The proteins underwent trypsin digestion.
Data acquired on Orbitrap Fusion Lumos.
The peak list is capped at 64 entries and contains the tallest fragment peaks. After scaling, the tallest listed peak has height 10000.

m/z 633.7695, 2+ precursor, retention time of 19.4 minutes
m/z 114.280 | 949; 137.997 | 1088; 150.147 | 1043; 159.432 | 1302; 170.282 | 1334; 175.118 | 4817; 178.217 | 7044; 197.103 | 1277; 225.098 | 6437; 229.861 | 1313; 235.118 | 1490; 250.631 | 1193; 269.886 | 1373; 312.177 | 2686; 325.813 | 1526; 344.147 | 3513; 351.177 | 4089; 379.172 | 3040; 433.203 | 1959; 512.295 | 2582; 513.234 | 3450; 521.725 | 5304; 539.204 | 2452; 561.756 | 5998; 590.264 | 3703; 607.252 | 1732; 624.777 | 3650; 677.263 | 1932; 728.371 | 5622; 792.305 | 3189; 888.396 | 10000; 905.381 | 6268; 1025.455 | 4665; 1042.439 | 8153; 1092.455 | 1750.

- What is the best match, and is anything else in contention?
  SHHLDEDEER
How sure: 99%
Alternatives: -

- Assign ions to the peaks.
  175.12 -> y1+; 197.10 -> a2+; 225.10 -> b2+; 344.15 -> b3-H2O+; 433.20 -> y3+; 521.73 -> y8++; 590.26 -> b5+; 792.31 -> y6+; 905.38 -> y7+; 1042.44 -> y8+
Looks chimeric with: SGPHC(cam)SESIHR (2+), giving 312.18 -> y2+; 379.17 -> b4+; 512.30 -> y4+; 539.20 -> b5+; 728.37 -> y6+; 888.40 -> y7+; 1025.46 -> y8+; 1092.46 -> b10+